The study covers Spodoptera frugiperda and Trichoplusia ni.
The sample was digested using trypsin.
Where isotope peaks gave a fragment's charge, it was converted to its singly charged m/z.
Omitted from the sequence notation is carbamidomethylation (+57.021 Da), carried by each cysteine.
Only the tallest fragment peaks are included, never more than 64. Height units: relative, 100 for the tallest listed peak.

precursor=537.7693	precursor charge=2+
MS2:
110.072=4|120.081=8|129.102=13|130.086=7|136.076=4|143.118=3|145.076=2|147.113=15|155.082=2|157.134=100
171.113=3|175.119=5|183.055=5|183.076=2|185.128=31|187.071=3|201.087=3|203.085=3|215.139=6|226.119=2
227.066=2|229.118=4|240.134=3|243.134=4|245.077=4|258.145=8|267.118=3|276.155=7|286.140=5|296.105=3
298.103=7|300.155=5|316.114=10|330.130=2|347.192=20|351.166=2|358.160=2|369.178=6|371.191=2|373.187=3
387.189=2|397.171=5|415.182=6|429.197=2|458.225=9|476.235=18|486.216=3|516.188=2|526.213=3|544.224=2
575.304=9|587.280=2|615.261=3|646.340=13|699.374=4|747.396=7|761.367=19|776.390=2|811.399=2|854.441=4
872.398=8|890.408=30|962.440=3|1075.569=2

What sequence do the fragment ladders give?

From precursor m/z 537.7693 and charge 2+, the neutral mass comes to 1073.524 Da.

For the y series, read from the C-terminus and start from water plus a proton (19.018):
y1 147.113: +128.095 = K
y2 276.155: +129.042 = E
y3 347.192: +71.037 = A
y4 476.235: +129.043 = E
y5 575.304: +99.069 = V
y6 646.340: +71.036 = A
y7 761.367: +115.027 = D
y8 890.408: +129.041 = E
Spacing between the final y ion and MH+: 184.12 = possibly A + L/I

b series read N-terminus first; origin at a proton (1.007):
b2 185.128: +184.121 = possibly A + L/I
b4 429.197: +244.069 = possibly D + E, or M(+15.99) + P

These singly charged ions give only part of the sequence: <gap 184.121>EDAVEAEK.

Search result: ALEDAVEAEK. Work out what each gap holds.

Gap 184.121 -> AL (184.121)
Total: 1073.524 Da calculated, 1073.524 Da from the precursor.

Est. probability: 0.99
Peaks accounted for:
m/z 129.102: y1-H2O+
m/z 130.086: y1-NH3+
m/z 143.118: int(AV-CO)
m/z 147.113: y1+
m/z 157.134: a2+
m/z 171.113: int(AV)
m/z 183.076: int(EA-H2O)
m/z 185.128: b2+
m/z 187.071: int(DA)
m/z 201.087: int(EA)
m/z 215.139: int(LE-CO)
m/z 227.066: int(ED-H2O)
m/z 229.118: int(VE)
m/z 243.134: int(LE)
m/z 245.077: int(ED)
m/z 258.145: y2-H2O+
m/z 276.155: y2+
m/z 286.140: int(DAV)
m/z 298.103: int(EDA-H2O)
m/z 300.155: int(AVE)
m/z 316.114: int(EDA)
m/z 330.130: int(EAE)
m/z 347.192: y3+
m/z 358.160: int(LED)
m/z 371.191: int(AVEA)
m/z 415.182: int(EDAV)
m/z 429.197: b4+
m/z 458.225: y4-H2O+
m/z 476.235: y4+
m/z 575.304: y5+
m/z 646.340: y6+
m/z 761.367: y7+
m/z 872.398: y8-H2O+
m/z 890.408: y8+